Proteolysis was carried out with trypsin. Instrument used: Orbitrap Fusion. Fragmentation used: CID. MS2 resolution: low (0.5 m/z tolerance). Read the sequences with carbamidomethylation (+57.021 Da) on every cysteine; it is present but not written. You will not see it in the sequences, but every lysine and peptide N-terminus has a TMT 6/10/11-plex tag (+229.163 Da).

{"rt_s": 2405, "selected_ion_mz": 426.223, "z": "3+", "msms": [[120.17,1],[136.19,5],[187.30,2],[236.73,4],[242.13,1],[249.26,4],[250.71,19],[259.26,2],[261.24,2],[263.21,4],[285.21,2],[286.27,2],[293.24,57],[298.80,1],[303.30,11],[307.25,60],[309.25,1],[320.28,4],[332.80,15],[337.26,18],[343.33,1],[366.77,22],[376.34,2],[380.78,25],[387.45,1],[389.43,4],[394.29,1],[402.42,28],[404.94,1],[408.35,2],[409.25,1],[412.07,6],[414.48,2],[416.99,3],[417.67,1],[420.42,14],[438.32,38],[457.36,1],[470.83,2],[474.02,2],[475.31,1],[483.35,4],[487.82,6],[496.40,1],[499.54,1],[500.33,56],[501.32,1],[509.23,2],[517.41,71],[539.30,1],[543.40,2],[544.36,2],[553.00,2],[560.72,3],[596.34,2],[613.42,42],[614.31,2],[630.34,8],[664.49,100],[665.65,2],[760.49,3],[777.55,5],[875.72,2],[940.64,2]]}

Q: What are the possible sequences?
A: ETGM[Oxidation]ISTHR (prob. 0.95)

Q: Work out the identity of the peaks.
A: y_4 500.33; y_4++ 250.71; y_5 613.42; y_6 760.49; y_6++ 380.78; b_3 517.41; b_4 664.49; b_4++ 332.80; b_5 777.55; b_5++ 389.43; y_5++ or y_8+++ 307.25; prec-H2O+++ 420.42; y_4 M+1 501.32; y_5 M+1 614.31; b_4 M+1 665.65

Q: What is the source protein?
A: FERM and PDZ domain-containing protein 2 (Frmpd2, A0A140LI67), residues 589 to 597.

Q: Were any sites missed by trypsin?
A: It has none.

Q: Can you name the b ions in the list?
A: b3, b4 and b5.